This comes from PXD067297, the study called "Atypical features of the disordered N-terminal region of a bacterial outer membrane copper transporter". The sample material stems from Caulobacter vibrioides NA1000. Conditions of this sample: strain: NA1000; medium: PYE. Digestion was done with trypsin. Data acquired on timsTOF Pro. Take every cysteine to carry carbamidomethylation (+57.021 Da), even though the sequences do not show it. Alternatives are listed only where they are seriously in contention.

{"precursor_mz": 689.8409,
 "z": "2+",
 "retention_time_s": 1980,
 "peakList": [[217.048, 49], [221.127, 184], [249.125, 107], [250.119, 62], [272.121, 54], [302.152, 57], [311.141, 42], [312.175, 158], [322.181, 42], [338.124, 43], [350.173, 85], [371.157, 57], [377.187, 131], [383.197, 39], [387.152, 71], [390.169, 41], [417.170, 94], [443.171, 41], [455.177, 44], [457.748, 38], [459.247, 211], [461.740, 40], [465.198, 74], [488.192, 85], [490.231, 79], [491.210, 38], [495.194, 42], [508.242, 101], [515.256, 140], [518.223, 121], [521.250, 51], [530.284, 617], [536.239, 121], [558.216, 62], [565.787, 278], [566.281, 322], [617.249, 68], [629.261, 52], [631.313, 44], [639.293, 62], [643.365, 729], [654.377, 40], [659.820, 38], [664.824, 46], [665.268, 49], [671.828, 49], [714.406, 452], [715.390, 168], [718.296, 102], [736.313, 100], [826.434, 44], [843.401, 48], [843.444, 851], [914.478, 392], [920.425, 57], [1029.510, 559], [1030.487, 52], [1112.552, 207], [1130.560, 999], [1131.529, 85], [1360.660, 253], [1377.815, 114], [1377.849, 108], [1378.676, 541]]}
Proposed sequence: TFTDAEALAFHR, probability 0.99
Formula: C62H91N17O19 | Precursor error: -0.3 ppm | Matched intensity: 73% | Cleavages seen: 9 of 11 | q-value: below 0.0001 | Residues the ladder does not order: T1-F2, H11-R12
Fragment ions:
- 1130.560: y10
- 843.444: y7
- 643.365: y5
- 530.284: y4
- 1029.510: y9
- 1378.676: prec
- 714.406: y6
- 914.478: y8
- 565.787: y10 2+
- 459.247: y3
- 1112.552: y10-H2O
- 221.127: a2
- 312.175: y2
- 515.256: y9 2+
- 518.223: b5-H2O
- 536.239: b5
- 249.125: b2
- 718.296: b7-H2O
- 508.242: a5
- 736.313: b7
- 350.173: b3
- 465.198: b4
- 387.152: internal DAEA
- 920.425: b9
- 665.268: b6
- 826.434: y7-NH3
- 322.181: a3
- 457.748: y8 2+